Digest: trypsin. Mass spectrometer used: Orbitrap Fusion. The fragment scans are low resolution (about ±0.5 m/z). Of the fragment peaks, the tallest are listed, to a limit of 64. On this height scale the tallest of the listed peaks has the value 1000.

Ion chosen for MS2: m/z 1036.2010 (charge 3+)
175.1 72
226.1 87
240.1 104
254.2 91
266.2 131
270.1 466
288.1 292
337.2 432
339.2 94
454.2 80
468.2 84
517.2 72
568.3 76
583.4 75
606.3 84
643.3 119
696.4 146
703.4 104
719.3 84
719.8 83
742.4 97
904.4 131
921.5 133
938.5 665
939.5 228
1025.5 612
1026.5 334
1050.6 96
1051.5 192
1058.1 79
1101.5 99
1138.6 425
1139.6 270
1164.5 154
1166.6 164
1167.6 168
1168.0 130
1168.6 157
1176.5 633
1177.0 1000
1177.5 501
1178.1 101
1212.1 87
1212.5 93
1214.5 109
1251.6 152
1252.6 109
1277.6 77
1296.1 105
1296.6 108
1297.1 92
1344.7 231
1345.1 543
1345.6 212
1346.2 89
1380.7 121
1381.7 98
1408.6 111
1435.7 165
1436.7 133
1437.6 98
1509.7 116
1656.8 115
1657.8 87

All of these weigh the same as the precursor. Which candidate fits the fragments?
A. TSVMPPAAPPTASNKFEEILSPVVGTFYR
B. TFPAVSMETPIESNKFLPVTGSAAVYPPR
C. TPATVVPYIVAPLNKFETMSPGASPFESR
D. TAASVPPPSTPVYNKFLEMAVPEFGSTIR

The answer is A. The matched b and y ions number 16 for A, 8 for B, 6 for C and 7 for D.

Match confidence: 0.99
Assignments: 1177.0 is y21^2, 938.5 is y8, 1025.5 is y9, 1345.1 is y25^2, 270.1 is b3-H2O, 1138.6 is y10, 1026.5 is y9 isotope, 288.1 is b3, 1139.6 is y10 isotope, 939.5 is y8 isotope, 1167.6 is y21-H2O^2, 1251.6 is y11, 921.5 is y8-NH3 or a10, 1380.7 is y12, 643.3 is y5, 1509.7 is y13, 1656.8 is y14, 1252.6 is y11 isotope, 1296.6 is y24^2, 1381.7 is y12 isotope, 742.4 is y6, 1050.6 is b11, 1212.5 is y22^2, 1657.8 is y14 isotope, 468.2 is y3-NH3, 568.3 is y4-H2O, 175.1 is y1